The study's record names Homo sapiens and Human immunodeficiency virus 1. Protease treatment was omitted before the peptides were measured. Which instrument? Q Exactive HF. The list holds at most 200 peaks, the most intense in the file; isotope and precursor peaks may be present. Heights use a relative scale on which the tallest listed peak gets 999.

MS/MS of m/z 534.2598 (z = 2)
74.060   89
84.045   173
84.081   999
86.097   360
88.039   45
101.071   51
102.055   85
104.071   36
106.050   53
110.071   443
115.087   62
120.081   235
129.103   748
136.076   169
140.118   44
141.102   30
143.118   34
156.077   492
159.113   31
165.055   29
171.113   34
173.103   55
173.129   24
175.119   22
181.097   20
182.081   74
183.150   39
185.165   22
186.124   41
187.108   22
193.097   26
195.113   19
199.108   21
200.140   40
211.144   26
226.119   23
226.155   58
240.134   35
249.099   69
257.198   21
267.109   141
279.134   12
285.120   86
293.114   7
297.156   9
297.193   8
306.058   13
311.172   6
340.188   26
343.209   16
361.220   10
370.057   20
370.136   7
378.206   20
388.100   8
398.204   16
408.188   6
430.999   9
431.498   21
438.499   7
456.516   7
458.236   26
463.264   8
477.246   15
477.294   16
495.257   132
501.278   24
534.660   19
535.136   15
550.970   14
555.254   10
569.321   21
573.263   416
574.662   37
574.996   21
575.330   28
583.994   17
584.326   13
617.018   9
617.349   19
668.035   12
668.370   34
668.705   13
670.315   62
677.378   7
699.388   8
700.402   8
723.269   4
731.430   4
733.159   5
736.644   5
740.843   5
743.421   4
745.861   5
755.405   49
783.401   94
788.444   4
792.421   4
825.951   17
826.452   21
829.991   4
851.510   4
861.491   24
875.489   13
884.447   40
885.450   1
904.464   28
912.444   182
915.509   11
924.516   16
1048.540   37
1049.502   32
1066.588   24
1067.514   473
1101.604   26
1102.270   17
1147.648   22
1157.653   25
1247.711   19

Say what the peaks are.
156.077 y1 +H, 285.120 y2 +E, 398.204 y3 +L, 495.257 y4 +P, 187.108 b2 +SV, 343.209 b3 +R, 458.236 b4 +D, 573.263 b5 +D, 670.315 b6 +P, 783.401 b7 +L, 912.444 b8 +E, 267.109 y2-H2O, 477.246 y4-H2O, 555.254 b5-H2O, 159.113 a2, 755.405 a7, 884.447 a8, 1067.514 precursor, 340.188 PLE internal, 84.045 Imm-E-H2O, 86.097 Imm-L/I, 88.039 Imm-D, 102.055 Imm-E, 110.071 Imm-H, 885.450 a8 isotope

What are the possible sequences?
* SVRDDPLEH: 0.99

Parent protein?
Centrosome and spindle pole-associated protein 1 (CSPP1, Q1MSJ5, Homo sapiens), residues 13 to 21.